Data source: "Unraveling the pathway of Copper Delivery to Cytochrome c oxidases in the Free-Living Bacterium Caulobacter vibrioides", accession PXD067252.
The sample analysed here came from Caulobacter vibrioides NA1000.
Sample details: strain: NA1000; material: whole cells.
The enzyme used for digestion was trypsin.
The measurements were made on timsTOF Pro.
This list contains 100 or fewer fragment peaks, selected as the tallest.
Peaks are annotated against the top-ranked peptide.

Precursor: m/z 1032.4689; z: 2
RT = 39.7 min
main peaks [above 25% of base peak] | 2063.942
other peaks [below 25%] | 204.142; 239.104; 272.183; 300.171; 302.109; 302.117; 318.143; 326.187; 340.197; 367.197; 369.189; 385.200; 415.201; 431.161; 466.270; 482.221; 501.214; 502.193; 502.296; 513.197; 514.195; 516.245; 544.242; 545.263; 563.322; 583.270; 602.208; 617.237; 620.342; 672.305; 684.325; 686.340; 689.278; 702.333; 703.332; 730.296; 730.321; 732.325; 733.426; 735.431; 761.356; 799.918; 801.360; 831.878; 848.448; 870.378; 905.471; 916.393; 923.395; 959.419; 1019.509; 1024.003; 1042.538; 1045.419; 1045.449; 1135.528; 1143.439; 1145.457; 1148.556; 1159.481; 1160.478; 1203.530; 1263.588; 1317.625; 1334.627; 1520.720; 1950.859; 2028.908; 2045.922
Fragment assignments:
y3 +YGK 367.197
y4 +V 466.270
y5 +P 563.322
y6 +G 620.342
y7 +L 733.426
y8 +D 848.448
y9 +G 905.471
y10 +N 1019.509
y11 +E 1148.556
y12 +D 1263.588
y13 +A 1334.627
y14 +W 1520.720
y17 +WDE 1950.859
b2 +IW 300.171
b3 +D 415.201
b4 +E 544.242
b5 +W 730.321
b6 +A 801.360
b7 +D 916.393
b8 +E 1045.419
b9 +N 1159.481
a4 516.245
prec 2063.942
int DEWA 502.193
int WDEW 617.237
Peptide: IWDEWADENGDLGPVYGK (high, 99%)
Calculated monoisotopic mass: 2062.9272 Da
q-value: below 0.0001
Protein: Thymidylate synthase (thyA, Q9A6H0)
Order not fixed by the main ion series: Y16-K18